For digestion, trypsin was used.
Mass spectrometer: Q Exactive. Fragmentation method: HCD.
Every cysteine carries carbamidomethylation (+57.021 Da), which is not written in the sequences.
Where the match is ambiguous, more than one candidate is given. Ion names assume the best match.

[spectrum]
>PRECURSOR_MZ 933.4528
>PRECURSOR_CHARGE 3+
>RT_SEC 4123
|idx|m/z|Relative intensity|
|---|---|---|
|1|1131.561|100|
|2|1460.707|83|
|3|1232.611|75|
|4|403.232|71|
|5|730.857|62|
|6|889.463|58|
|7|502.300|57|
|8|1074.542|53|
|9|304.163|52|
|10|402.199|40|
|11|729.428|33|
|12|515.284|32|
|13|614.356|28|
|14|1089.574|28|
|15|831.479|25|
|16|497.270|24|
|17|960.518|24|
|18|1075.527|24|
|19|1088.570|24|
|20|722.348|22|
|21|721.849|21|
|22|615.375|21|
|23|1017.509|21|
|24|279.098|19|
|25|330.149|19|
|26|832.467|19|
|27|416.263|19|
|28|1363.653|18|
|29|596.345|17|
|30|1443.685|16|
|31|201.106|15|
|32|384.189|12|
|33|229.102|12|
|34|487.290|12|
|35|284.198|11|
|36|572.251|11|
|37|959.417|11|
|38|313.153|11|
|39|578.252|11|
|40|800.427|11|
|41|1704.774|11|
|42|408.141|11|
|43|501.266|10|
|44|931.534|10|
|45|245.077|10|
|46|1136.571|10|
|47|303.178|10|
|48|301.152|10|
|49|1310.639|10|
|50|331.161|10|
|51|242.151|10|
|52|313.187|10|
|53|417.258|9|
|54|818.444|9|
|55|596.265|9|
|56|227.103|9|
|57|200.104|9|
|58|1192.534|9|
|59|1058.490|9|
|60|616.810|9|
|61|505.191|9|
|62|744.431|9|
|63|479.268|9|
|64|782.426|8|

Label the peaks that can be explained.
y2 (304.16); y3 (403.23); y4 (502.30); y6 (729.43); y7 (889.46); y9 (1074.54); y10 (1131.56); y11 (1232.61); y11^2 (616.81); y12 (1363.65); y13 (1460.71); y13^2 (730.86); y15 (1704.77); b3 (331.16); b4 (402.20); b5 (515.28); b6 (614.36); b8 (818.44); b9 (931.53); y13-NH3 (1443.69); y13-H2O^2 (721.85); y13-NH3^2 (722.35); b3-H2O (313.15); b4-H2O (384.19); b5-H2O (497.27); b6-H2O (596.35); b8-H2O (800.43); a5 (487.29); int. QA (200.10); int. PM-CO (201.11); int. EP (227.10); int. PM (229.10); int. DE (245.08); int. YD (279.10); int. ALV (284.20); int. TQA (301.15); int. QAL (313.19); int. PMT (330.15); int. YDE (408.14); int. PMTGGQ (572.25)

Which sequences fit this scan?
{"TTQALVFGIYDEPMTGGQCNLVVER": "near certain"}

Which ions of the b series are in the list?
b3, b4, b5, b6, b8 and b9.

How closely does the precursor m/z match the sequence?
Calculated m/z: 933.4544; error: -1.8 ppm.